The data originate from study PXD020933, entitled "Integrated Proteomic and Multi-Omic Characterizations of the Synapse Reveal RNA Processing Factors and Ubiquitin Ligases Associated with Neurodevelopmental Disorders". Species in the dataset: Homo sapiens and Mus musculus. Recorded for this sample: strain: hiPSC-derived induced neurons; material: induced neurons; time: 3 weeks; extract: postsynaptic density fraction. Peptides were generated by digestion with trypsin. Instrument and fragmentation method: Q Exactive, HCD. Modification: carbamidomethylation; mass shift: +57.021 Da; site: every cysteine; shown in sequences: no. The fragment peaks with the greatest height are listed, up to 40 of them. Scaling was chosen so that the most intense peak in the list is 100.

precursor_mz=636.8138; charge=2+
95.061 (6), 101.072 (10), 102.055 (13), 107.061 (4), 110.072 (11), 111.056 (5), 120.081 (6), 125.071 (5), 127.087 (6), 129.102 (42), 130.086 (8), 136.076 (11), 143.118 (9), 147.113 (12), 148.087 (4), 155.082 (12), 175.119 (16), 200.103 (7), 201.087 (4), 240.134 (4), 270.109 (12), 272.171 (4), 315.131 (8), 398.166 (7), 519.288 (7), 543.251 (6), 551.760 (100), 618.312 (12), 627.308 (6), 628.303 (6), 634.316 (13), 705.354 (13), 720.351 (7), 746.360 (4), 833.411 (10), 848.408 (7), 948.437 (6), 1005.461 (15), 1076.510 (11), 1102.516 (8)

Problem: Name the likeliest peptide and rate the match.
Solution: GLPGDQADTAATR - very strong, 99%

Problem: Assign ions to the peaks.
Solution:
| m/z | ion |
|---|---|
| 175.119 | y1 |
| 519.288 | y5 |
| 634.316 | y6 |
| 705.354 | y7 |
| 833.411 | y8 |
| 948.437 | y9 |
| 1005.461 | y10 |
| 1102.516 | y11 |
| 551.760 | y11²⁺ |
| 543.251 | y11-NH3²⁺ |
| 143.118 | a2 |
| 628.303 | p-NH3²⁺ |
| 127.087 | int. PG-CO |
| 155.082 | int. PG |
| 200.103 | int. QA |
| 270.109 | int. PGD |
| 315.131 | int. DQA |
| 398.166 | int. PGDQ |
| 101.072 | immonium Q |

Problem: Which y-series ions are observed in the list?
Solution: y1, y5, y6, y7, y8, y9, y10 and y11.